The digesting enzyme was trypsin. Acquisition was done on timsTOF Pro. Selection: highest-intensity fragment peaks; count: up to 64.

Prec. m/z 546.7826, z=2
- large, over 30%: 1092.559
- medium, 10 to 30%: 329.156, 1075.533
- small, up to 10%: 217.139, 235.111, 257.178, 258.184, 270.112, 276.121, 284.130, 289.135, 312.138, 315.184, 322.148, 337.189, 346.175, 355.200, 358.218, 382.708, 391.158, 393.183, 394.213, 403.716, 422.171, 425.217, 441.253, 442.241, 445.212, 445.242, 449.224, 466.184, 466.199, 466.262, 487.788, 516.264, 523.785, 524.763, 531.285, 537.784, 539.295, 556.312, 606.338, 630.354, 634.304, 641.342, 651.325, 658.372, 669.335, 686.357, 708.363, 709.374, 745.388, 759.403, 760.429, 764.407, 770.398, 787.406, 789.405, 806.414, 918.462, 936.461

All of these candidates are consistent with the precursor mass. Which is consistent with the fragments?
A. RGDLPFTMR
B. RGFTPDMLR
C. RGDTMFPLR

A = RGDLPFTMR. How many b and y ions match? 11 for A, 2 for B and 5 for C.

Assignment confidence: 0.99
Ion assignments: {"y2-17": 289.135, "b3": 329.156, "internal PFT": 346.175, "y6^2": 382.708, "b7^2": 394.213, "b4-17": 425.217, "b4": 442.241, "p-18^2": 537.784, "b5": 539.295, "y5-17": 634.304, "y5": 651.325, "b6-17": 669.335, "b6": 686.357, "y6": 764.407, "b7-17": 770.398, "b7": 787.406, "b8": 918.462, "y8": 936.461, "p": 1092.559}